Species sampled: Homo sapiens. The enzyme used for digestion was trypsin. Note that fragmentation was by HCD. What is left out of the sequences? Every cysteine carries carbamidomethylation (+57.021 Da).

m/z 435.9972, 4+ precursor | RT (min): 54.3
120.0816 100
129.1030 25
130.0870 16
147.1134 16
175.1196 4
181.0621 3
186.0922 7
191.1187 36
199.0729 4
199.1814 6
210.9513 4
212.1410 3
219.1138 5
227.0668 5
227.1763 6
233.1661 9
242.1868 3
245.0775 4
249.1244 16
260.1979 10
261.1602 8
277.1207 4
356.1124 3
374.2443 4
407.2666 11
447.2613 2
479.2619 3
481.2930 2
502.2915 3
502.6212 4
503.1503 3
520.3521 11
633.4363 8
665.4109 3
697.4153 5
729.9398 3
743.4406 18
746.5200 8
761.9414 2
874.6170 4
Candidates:
- AFEDEM[Oxidation]KKLLLFLK - 99%
PTMs: oxidation on M6
Calculated mass: 1739.9532 Da
Precursor mass error: +3.7 ppm
Share of listed intensity explained: 84%
Backbone bonds with an ion: 9 of 13
Source protein: eIF5-mimic protein 1 (BZW2, Q9Y6E2)
Location: 128-141
Species: Homo sapiens
Measured neutral mass: 1739.960 Da
Order not fixed by the main ion series: A1-F2, D4-K7
Labelled peaks: 147.1134 [y1+], 260.1979 [y2+], 407.2666 [y3+], 520.3521 [y4+], 633.4363 [y5+], 746.5200 [y6+], 874.6170 [y7+], 697.4153 [y11++], 761.9414 [y12++], 219.1138 [b2+], 129.1030 [y1-H2O+], 130.0870 [y1-NH3+], 242.1868 [y2-H2O+], 665.4109 [y11-CH4SO++], 729.9398 [y12-CH4SO++], 191.1187 [a2+], 199.1814 [int LL-CO], 227.0668 [int ED-H2O], 227.1763 [int LL], 233.1661 [int LF-CO], 245.0775 [int ED], 249.1244 [int FE-CO], 261.1602 [int LF], 277.1207 [int FE], 374.2443 [int LLF], 120.0816 [imm. F]